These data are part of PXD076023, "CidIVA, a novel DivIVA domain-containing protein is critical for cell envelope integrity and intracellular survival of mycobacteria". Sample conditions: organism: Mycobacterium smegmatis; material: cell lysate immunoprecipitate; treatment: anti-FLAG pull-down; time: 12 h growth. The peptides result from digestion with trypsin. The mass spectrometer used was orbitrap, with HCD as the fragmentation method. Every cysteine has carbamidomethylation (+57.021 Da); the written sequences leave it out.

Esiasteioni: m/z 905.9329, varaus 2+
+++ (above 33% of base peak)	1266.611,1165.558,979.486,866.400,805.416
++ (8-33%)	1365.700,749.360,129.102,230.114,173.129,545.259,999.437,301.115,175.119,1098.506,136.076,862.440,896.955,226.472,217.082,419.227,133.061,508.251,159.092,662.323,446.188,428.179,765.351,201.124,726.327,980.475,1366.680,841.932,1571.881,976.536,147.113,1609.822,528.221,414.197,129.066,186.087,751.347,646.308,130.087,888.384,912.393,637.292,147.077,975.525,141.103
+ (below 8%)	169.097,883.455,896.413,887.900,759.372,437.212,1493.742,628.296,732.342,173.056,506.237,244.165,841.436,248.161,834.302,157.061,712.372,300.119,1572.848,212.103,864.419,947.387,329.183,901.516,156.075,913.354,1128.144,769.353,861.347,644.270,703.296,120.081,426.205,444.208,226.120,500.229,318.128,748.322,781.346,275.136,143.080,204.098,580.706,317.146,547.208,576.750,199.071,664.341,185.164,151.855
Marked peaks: 175.119 -> y1 +R | 437.212 -> y3 +FD | 508.251 -> y4 +A | 637.292 -> y5 +E | 765.351 -> y6 +Q | 866.400 -> y7 +T | 979.486 -> y8 +L | 1165.558 -> y9 +W | 1266.611 -> y10 +T | 1365.700 -> y11 +V | 1493.742 -> y12 +Q | 217.082 -> b2 +TD | 318.128 -> b3 +T | 446.188 -> b4 +Q | 545.259 -> b5 +V | 646.308 -> b6 +T | 748.322 -> y6-NH3 | 199.071 -> b2-H2O | 300.119 -> b3-H2O | 428.179 -> b4-H2O | 628.296 -> b6-H2O | 173.129 -> internal-VT-CO | 201.124 -> internal-VT | 212.103 -> internal-TQ-H2O | 230.114 -> internal-TQ | 329.183 -> internal-TQV | 444.208 -> internal-DTQV | 120.081 -> F immonium | 159.092 -> W immonium
Putative peptide: TDTQVTWLTQEAFDR
Estimated confidence: 99%
Molecular formula: C79H119N21O28
Precursor mass error: -1.2 ppm
Bond coverage: 12 of 14
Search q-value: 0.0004
Precursor neutral mass: 1809.851 Da